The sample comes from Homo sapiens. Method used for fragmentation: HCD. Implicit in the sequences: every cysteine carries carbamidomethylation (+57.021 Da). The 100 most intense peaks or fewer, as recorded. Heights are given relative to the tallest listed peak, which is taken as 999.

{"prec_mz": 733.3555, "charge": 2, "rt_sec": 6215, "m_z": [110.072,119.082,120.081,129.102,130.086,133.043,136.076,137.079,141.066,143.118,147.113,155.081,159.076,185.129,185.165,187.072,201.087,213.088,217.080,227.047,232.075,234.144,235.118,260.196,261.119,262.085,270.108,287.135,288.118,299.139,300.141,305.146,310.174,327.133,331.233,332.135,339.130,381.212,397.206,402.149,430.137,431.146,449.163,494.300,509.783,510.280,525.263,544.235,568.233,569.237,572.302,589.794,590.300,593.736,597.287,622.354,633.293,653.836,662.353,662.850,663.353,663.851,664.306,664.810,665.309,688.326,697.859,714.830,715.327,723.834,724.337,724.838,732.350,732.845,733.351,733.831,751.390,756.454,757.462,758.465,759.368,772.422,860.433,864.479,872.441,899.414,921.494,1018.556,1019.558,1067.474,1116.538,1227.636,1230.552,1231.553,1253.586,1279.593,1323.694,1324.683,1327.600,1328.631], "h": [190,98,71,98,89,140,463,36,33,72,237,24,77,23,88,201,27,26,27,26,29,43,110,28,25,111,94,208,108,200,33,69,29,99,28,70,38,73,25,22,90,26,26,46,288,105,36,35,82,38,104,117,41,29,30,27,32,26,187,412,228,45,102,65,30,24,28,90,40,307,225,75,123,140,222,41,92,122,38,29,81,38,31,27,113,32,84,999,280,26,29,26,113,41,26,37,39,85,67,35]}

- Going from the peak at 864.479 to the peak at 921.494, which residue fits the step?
  The step is 57.015; glycine (G) has residue mass 57.021 and matches it.

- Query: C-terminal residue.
  Lysine (K).

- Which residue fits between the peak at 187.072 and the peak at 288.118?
  Gap of 101.046 observed, consistent with residue mass 101.048 for threonine (T).

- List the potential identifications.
  GETCPGLEQYAIK (firm, 99%)

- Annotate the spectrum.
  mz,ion
147.113,y1
260.196,y2
331.233,y3
494.300,y4
622.354,y5
751.390,y6
864.479,y7
921.494,y8
1018.556,y9
509.783,y9^2+
589.794,y10^2+
187.072,b2
288.118,b3
129.102,y1-H2O
130.086,y1-NH3
270.108,b3-H2O
430.137,b4-H2O
159.076,a2
733.351,precursor^2+
397.206,int PGLE
525.263,int PGLEQ
688.326,int PGLEQY
133.043,imm(C(cam))
136.076,imm(Y)
137.079,imm(Y) M+1
590.300,y10^2+ M+1
1019.558,y9 M+1

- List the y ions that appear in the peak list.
  y1, y2, y3, y4, y5, y6, y7, y8, y9 and y10.

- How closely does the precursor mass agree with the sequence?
  Calculated m/z: 733.3532; error: +3.1 ppm.